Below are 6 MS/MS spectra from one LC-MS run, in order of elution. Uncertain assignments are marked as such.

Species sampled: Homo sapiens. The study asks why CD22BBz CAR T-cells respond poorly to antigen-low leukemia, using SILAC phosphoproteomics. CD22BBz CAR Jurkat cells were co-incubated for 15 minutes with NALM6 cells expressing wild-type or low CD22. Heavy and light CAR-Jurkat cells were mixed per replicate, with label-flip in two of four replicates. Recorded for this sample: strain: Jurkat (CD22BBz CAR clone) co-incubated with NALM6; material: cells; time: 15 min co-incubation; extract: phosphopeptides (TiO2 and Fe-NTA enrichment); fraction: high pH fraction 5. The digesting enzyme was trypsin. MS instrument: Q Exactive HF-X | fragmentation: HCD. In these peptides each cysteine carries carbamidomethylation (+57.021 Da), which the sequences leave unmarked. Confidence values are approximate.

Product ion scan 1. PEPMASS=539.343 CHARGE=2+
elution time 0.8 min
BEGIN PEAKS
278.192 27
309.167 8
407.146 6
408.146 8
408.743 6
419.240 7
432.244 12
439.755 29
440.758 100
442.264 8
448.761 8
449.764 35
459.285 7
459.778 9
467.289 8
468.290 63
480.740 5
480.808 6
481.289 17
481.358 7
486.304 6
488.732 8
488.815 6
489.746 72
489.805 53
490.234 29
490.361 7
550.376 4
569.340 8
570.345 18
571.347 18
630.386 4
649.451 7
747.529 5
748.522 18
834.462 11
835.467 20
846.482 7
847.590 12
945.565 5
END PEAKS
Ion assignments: y4 at 481.358, y7 at 846.482, y8 at 945.565, y5-H3PO4 at 550.376, y6-H3PO4 at 649.451, y7-H3PO4 at 748.522, y8-H3PO4 at 847.590, p-H3PO4++ at 490.361
Proposed peptide: K(+4)VVVS(ph)PTK(+4)K(+4), 85%

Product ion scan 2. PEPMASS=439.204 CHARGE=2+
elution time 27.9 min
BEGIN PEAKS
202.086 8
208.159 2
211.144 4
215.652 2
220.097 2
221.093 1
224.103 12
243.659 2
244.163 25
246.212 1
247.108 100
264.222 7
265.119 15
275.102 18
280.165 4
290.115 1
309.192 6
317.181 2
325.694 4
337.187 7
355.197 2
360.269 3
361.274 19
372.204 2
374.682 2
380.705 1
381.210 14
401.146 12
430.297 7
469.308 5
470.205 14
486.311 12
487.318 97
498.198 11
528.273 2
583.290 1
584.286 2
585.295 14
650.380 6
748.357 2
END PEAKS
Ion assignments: y2 at 264.222, y3 at 361.274, y4 at 528.273, y5 at 585.295, y6 at 748.357, y6++ at 374.682, y2-H2O at 246.212, y4-H3PO4 at 430.297, y4-H3PO4++ at 215.652, y5-H3PO4 at 487.318, y5-H3PO4++ at 244.163, y6-H3PO4 at 650.380, y6-H3PO4++ at 325.694, b2-H2O at 275.102, a2 at 265.119, int. PL at 211.144, int. YG at 221.093
Proposed peptide: EYGS(ph)PLK(+4), 99%

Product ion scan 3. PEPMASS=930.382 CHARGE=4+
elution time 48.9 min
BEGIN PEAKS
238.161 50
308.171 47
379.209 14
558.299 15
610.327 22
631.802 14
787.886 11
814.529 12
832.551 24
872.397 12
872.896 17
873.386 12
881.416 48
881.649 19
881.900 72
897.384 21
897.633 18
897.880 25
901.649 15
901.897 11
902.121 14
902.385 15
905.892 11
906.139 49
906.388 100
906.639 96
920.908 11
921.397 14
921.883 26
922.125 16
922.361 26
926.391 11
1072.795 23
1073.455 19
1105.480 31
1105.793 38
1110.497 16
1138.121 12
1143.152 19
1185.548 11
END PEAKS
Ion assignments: -
Proposed peptide: no peptide assigned

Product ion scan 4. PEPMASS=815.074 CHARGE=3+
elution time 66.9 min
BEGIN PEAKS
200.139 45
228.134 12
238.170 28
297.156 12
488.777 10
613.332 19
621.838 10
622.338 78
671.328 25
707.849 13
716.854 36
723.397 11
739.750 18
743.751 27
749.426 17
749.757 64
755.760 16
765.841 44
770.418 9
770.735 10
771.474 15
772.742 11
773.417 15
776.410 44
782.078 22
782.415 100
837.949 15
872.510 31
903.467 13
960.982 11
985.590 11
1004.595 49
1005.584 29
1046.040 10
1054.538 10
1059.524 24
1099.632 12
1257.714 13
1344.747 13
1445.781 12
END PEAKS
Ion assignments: y2 at 238.170, y9 at 1004.595, b9-H3PO4++ at 488.777, b12-H3PO4++ at 671.328, b19-H3PO4++ at 1054.538, p-H3PO4+++ at 782.415
Proposed peptide: GR(+6)LPNNSS(ph)R(+6)PST(ph)PTINVLESK(+4), 20% / GR(+6)LPNNS(ph)SR(+6)PST(ph)PTINVLESK(+4), 20% / GR(+6)LPNNSS(ph)R(+6)PS(ph)TPTINVLESK(+4), 10% / GR(+6)LPNNS(ph)SR(+6)PS(ph)TPTINVLESK(+4), 10%
Too few site-determining ions to place the modification firmly.

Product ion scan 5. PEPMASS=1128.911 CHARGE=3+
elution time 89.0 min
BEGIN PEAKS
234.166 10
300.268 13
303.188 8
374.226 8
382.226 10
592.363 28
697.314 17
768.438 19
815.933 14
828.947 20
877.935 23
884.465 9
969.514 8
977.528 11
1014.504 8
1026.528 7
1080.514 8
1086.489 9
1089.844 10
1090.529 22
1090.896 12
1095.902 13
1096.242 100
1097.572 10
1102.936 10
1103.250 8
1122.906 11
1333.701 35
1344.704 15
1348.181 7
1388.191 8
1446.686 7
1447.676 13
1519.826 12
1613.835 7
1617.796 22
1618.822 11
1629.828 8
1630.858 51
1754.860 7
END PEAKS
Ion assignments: y4 at 382.226, y6 at 592.363, y14 at 1333.701, y17 at 1630.858, y17++ at 815.933, y18++ at 884.465, y20++ at 969.514, y28++ at 1344.704, b2 at 234.166, b7 at 697.314, b15 at 1447.676, b17 at 1617.796, b18 at 1754.860, b18++ at 877.935, b21++ at 1026.528, y17-NH3 at 1613.835, b3-H3PO4 at 303.188, b4-H3PO4 at 374.226, b17-H3PO4 at 1519.826, b18-H3PO4++ at 828.947, b21-H3PO4++ at 977.528, b29-H3PO4++ at 1348.181, b29-H2O++ at 1388.191, p-H3PO4+++ at 1096.242, p-H2O+++ at 1122.906
Proposed peptide: R(+6)AS(ph)AGPAPGPVVTAEGLHPSLPSPTGNSTPLGSSK(+4), 90%

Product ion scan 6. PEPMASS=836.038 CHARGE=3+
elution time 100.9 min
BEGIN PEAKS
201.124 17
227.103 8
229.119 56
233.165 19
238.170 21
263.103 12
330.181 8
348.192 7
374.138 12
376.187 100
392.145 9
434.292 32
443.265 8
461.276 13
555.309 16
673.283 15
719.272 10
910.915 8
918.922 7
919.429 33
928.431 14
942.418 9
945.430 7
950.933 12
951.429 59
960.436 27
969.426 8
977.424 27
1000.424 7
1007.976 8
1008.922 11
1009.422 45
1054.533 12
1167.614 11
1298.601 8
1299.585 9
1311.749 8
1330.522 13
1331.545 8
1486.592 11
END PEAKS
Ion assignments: y2 at 238.170, y4 at 434.292, y17++ at 1009.422, b2 at 229.119, b3 at 376.187, y17-H3PO4++ at 960.436, y17-CH4SO++ at 977.424, y17-H2O++ at 1000.424, a2 at 201.124, a3 at 348.192, int. PE at 227.103, int. DF at 263.103, int. PEMM(ox)VD at 719.272
Proposed peptide: LDFLPEMM(ox)VDHCSLNSS(ph)PVSK(+4), 35% / LDFLPEM(ox)MVDHCSLNSS(ph)PVSK(+4), 35% / LDFLPEM(ox)MVDHCSLNS(ph)SPVSK(+4), 10% / LDFLPEM(ox)MVDHCS(ph)LNSSPVSK(+4), 5%
Too few site-determining ions to place the modification firmly.